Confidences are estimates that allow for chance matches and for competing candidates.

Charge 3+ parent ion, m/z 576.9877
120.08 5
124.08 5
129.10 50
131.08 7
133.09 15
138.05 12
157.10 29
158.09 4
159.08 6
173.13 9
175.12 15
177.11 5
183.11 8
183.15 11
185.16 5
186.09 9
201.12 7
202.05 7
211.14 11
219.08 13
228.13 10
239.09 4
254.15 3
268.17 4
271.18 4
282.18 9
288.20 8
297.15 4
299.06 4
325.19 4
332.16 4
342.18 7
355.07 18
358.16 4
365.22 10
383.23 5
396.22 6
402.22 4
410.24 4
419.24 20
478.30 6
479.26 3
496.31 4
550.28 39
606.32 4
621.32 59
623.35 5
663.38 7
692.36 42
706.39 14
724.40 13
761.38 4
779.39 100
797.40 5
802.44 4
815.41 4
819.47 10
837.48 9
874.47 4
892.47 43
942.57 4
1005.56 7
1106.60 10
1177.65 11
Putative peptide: GVANPLATILSAAMMLR [very high]
PTMs: none; Theoretical neutral mass: 1727.9426 Da; Precursor error: -0.8 ppm; Bond coverage: 14 of 16; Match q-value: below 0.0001; From protein: 3-isopropylmalate dehydrogenase (leuB3, Q0K8H0); Position in protein: 289-305; Species: Cupriavidus necator; Order taken from the database: G1-V2, P5-L6
Fragment assignments:
120.08 5 unassigned
124.08 5 unassigned
129.10 50 a(2)
131.08 7 int SA-CO
133.09 15 unassigned
138.05 12 unassigned
157.10 29 b(2)
158.09 4 y(1)-NH3
159.08 6 int SA
173.13 9 int LS-CO
175.12 15 y(1)
177.11 5 unassigned
183.11 8 int LS-H2O
183.15 11 int PL-CO
185.16 5 unassigned
186.09 9 int AN
201.12 7 int LS
202.05 7 unassigned
211.14 11 int PL
219.08 13 unassigned
228.13 10 b(3)
239.09 4 unassigned
254.15 3 unassigned
268.17 4 unassigned
271.18 4 y(2)-NH3
282.18 9 int PLA
288.20 8 y(2)
297.15 4 unassigned
299.06 4 unassigned
325.19 4 int NPL
332.16 4 unassigned
342.18 7 b(4)
355.07 18 unassigned
358.16 4 unassigned
365.22 10 unassigned
383.23 5 int PLAT
396.22 6 int ANPL
402.22 4 y(3)-NH3
410.24 4 unassigned
419.24 20 y(3)
478.30 6 unassigned
479.26 3 unassigned
496.31 4 int PLATI
550.28 39 y(4)
606.32 4 b(7)-NH3
621.32 59 y(5)
623.35 5 b(7)
663.38 7 unassigned
692.36 42 y(6)
706.39 14 b(8)-H2O
724.40 13 b(8)
761.38 4 y(7)-H2O
779.39 100 y(7)
797.40 5 unassigned
802.44 4 unassigned
815.41 4 unassigned
819.47 10 b(9)-H2O
837.48 9 b(9)
874.47 4 y(8)-H2O
892.47 43 y(8)
942.57 4 unassigned
1005.56 7 y(9)
1106.60 10 y(10)
1177.65 11 y(11)

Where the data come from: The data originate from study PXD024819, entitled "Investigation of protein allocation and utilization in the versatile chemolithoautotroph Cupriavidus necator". The material is from Cupriavidus necator H16. Sample details: strain: H16 (DSM 428); genome: GCA_000009285.2; material: whole cells; setting: chemostat steady state; medium: minimal medium, ammonium limitation (fructose carbon source); dilution rate: 0.20 per hour. The sample was digested using trypsin. MS2 spectra: HCD, acquired on Q Exactive HF.